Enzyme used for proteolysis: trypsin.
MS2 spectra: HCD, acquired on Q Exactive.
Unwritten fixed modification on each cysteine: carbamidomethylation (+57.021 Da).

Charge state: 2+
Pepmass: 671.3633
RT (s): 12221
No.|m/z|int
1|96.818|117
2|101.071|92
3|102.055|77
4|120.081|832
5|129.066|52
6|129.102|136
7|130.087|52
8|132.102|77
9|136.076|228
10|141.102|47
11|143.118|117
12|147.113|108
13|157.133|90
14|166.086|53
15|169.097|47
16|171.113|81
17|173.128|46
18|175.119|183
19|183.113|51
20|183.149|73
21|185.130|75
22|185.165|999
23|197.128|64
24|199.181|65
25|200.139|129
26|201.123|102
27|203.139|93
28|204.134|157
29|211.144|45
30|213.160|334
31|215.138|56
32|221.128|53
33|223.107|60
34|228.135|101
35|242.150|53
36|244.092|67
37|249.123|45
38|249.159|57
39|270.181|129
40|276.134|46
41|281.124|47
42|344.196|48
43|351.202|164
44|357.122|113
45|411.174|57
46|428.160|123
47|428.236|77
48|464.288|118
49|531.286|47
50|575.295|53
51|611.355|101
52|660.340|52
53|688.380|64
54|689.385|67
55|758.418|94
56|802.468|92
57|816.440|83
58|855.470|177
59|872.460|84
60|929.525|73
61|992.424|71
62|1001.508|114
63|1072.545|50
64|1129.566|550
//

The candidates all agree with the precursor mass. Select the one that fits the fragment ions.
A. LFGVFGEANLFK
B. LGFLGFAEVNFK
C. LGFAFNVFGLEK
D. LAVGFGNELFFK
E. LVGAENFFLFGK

Result: E, LVGAENFFLFGK. Matched b and y ions stand at 1 for A, 2 for B, 2 for C, 3 for D and 12 for E.

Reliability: 99%
Peaks accounted for:
int GA-28: 101.071
imm(E): 102.055
imm(F): 120.081
int GA: 129.066
y1-18: 129.102
y1-17: 130.087
y1: 147.113
a2: 185.165
y2: 204.134
b2: 213.160
int VGA: 228.135
int EN: 244.092
b3: 270.181
y3: 351.202
y4: 464.288
y5: 611.355
y6: 758.418
y7: 872.460
y8: 1001.508
y9: 1072.545
y10: 1129.566